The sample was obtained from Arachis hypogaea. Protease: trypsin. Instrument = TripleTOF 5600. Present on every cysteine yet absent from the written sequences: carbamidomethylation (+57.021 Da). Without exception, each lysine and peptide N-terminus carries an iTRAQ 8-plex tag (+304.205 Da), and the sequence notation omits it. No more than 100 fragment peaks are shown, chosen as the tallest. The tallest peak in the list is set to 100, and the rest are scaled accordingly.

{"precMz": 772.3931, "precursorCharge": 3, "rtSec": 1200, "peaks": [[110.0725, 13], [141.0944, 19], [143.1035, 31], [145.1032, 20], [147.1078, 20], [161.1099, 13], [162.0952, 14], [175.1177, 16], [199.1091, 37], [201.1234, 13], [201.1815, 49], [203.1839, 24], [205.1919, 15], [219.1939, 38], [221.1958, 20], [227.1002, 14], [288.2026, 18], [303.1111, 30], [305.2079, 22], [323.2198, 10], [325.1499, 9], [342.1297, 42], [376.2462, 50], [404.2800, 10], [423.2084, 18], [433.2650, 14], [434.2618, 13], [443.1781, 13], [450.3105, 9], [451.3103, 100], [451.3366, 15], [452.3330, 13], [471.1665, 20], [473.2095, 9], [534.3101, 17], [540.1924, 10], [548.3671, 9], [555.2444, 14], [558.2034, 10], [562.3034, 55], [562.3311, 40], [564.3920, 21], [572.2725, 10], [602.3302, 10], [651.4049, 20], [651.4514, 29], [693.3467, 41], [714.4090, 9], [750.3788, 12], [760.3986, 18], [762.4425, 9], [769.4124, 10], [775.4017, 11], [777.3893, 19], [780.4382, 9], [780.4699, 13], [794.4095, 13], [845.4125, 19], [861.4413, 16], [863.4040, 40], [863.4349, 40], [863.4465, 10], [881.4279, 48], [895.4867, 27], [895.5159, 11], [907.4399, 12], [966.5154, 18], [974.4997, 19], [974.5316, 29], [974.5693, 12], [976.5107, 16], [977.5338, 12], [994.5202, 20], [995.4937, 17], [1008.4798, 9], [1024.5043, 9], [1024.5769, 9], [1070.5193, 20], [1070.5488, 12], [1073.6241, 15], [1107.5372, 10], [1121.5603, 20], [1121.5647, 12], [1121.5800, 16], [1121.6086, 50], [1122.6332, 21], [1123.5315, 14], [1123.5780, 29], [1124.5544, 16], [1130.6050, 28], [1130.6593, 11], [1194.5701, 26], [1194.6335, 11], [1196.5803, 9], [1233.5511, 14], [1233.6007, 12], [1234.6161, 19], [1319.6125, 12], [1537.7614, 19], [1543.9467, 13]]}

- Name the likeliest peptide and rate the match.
  AGEMTSLEAPEDESIK (secure)

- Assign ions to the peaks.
  451.31 y_1, 562.30 b_3, 1121.61 y_7, 376.25 b_1, 881.43 b_6, 693.35 b_4, 863.43 b_6-H2O, 1123.58 b_8, 1194.57 b_9, 305.21 whole tag, 564.39 y_2, 471.17 internal-PEDE, 994.52 b_7, 966.52 a_7, 534.31 a_3, 976.51 b_7-H2O, 433.27 b_2, 780.47 y_4, 794.41 b_5, 895.52 y_5, 558.20 internal-PEDES

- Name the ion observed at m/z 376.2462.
  m/z 376.2462 is identified as b_1, representing the first residue (A), charge 1+.